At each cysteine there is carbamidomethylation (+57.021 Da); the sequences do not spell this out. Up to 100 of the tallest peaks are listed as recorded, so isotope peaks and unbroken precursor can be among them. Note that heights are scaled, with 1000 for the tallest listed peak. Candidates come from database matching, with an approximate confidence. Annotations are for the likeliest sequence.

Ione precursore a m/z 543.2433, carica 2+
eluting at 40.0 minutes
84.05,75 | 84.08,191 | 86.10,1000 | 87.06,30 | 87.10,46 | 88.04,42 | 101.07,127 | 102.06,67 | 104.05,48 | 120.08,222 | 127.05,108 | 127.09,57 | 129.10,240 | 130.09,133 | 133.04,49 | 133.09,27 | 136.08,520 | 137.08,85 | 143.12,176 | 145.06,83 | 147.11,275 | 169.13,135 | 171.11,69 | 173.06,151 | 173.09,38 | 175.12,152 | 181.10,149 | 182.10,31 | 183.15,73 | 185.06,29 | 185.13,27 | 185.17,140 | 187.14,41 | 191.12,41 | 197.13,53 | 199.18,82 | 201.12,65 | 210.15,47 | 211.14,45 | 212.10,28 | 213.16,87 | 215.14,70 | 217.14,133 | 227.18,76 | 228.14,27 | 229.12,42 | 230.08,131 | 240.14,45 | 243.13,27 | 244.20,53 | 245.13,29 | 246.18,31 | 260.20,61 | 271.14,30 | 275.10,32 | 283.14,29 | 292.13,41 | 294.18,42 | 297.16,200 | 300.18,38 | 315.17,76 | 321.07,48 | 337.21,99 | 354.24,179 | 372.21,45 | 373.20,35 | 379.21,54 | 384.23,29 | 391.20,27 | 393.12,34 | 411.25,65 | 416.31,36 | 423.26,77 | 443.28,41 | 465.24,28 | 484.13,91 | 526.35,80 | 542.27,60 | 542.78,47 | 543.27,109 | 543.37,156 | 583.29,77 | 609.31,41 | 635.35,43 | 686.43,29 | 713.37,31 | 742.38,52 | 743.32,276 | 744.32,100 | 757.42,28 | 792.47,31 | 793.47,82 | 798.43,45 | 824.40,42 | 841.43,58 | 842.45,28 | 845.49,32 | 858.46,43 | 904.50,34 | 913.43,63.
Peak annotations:
84.08: imm K-NH3
86.10: imm L/I
87.10: imm L/I 13C
88.04: imm D
129.10: y1-H2O
130.09: y1-NH3
133.04: imm C(cam)
136.08: imm Y
137.08: imm Y 13C
145.06: a2
147.11: y1
173.06: b2
230.08: b3
260.20: y2
423.26: y3
484.13: internal-CCY
583.29: y4
743.32: y5
744.32: y5 13C
913.43: y7
Proposed peptides:
- GDGLCCYLK | near certain, 99%
Molecular formula: C45H72N12O15S2
Monoisotopic mass: 1084.4682 Da
Intensity explained: 42%
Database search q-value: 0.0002
Taxon: Homo sapiens
Observed mass: 1084.472 Da

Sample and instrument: The sample derives from Homo sapiens. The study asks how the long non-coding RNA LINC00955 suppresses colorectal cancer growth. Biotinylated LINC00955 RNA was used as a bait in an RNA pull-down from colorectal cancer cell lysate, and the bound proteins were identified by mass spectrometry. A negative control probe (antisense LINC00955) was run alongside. Sample conditions: treatment: bait: biotinylated LINC00955 RNA probe. The sample was digested using trypsin. Fragmentation was carried out by HCD, with Q Exactive HF as the instrument.